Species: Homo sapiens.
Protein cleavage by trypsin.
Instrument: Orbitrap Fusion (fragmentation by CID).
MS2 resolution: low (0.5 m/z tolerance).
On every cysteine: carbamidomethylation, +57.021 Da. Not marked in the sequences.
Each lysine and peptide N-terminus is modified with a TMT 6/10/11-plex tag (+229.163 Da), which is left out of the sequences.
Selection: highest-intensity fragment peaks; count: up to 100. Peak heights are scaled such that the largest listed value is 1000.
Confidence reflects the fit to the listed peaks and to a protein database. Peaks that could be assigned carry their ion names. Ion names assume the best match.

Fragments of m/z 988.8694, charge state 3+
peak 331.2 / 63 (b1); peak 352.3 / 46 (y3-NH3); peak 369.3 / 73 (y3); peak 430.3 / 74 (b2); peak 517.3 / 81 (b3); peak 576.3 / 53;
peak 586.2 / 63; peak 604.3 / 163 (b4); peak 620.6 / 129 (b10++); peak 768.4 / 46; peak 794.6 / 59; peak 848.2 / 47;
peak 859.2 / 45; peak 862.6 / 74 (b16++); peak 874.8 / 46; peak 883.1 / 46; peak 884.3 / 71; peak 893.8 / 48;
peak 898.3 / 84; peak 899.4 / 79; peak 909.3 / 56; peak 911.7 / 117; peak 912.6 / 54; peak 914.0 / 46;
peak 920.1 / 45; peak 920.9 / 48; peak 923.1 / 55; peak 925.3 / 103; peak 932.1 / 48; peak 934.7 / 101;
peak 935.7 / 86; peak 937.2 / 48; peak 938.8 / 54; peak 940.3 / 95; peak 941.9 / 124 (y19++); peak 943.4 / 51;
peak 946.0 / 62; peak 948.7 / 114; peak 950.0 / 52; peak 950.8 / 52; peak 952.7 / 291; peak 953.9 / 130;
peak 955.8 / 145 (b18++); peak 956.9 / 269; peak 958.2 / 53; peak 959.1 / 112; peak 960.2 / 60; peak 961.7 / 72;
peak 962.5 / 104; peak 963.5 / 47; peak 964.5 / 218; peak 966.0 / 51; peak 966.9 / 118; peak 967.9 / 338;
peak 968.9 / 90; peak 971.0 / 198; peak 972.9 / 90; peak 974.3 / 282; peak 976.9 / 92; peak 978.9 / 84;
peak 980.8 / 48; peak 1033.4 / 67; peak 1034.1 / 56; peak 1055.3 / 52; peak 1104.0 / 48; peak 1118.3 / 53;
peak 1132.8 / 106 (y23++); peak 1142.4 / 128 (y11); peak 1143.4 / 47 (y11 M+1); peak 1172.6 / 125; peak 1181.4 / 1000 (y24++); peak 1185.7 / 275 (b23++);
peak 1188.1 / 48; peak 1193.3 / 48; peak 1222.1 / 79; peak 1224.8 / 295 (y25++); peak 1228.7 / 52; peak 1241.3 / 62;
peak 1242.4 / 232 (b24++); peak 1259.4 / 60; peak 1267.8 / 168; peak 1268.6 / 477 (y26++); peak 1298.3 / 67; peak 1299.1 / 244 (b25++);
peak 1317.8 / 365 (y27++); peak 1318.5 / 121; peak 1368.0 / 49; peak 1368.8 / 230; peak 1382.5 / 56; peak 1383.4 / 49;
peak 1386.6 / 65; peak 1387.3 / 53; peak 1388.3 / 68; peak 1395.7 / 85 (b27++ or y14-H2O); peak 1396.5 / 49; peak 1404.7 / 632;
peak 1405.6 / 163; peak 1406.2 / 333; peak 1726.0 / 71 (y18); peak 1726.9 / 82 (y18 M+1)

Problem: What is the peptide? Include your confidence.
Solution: TVSSPPTSPRPGSAATVSASTSNIIPPR (confidence 99%)

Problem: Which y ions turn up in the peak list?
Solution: y3, y11, y18, y19, y23, y24, y25, y26 and y27.

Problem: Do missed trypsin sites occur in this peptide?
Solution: Missed cleavages: none.

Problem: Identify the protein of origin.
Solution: Signal recognition particle subunit SRP72 (SRP72, O76094), residues 618 to 645.

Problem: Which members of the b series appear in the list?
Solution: b1, b2, b3, b4, b10, b16, b18, b23, b24 and b25.